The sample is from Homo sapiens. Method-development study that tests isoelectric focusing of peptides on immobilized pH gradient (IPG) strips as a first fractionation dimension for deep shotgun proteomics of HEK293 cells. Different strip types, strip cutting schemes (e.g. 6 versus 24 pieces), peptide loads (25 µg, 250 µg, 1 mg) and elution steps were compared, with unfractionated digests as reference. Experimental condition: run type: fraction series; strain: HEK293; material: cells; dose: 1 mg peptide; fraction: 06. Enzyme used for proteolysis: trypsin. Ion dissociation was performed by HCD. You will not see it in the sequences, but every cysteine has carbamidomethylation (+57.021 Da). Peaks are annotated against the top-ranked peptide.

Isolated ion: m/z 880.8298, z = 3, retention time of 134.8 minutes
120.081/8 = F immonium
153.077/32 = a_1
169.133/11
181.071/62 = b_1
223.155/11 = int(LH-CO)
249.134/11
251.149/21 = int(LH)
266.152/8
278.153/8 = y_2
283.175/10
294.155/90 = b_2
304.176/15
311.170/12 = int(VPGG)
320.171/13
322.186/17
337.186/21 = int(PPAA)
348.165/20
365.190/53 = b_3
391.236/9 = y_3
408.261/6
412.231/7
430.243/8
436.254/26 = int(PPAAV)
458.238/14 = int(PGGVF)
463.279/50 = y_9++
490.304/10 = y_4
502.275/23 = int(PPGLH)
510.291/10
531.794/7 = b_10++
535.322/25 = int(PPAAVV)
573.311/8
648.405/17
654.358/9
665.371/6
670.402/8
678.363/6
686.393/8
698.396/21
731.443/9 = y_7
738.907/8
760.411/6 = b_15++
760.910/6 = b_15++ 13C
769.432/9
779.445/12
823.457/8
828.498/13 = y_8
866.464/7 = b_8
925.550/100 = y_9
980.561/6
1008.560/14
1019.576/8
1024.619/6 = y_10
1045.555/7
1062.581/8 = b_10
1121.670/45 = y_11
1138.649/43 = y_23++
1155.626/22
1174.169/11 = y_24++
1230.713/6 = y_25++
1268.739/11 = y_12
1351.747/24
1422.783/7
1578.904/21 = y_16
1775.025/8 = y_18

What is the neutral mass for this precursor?
A neutral mass of 2639.468 Da follows from (m/z − 1.00728) × 3.

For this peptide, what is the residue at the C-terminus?
Lysine, written K.

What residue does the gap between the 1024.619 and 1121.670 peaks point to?
Gap 97.051: proline (P), residue mass 97.053.

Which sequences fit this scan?
(carb)-HLAPPGLHPVPGGVFPVPPAAVVLMK
How sure: 99%

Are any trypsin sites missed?
Missed sites: 0.

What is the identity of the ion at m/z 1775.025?
m/z 1775.025 = y_18; the last 18 residues (PVPGGVFPVPPAAVVLMK), charge 1+.

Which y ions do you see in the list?
y2, y3, y4, y7, y8, y9, y10, y11, y12, y16, y18, y23, y24 and y25.